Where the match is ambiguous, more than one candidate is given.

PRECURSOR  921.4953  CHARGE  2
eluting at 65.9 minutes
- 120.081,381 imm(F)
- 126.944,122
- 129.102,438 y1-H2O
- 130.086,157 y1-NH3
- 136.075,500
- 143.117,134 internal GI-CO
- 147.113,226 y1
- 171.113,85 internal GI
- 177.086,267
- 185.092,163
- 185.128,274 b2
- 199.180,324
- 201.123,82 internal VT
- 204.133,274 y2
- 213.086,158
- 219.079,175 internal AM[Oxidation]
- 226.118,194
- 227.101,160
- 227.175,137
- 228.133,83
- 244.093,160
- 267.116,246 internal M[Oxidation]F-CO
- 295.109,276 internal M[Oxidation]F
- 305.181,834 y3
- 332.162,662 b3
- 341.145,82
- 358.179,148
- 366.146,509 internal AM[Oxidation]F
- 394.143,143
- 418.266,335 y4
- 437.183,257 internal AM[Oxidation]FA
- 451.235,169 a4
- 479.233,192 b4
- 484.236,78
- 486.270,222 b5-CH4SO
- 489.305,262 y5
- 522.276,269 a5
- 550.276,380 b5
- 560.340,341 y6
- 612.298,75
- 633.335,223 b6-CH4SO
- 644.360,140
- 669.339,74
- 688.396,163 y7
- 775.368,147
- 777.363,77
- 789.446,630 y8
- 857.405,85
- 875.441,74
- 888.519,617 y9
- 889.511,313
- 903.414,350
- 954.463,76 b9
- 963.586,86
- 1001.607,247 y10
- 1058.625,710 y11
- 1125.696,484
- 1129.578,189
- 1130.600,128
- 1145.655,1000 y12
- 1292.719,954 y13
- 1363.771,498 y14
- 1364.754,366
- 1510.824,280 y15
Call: LAM[Oxidation]FAFSGIVTQAAITGK, probability 99%
Mods: oxidation on M3
Elemental formula: C84H136N20O24S
Theoretical neutral mass: 1840.9757 Da
Intensity explained: 70%
Backbone bonds with an ion: 16 of 17
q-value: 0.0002
Residues the ladder does not order: L1-A2

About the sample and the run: The protease used was trypsin. Fragmentation by HCD.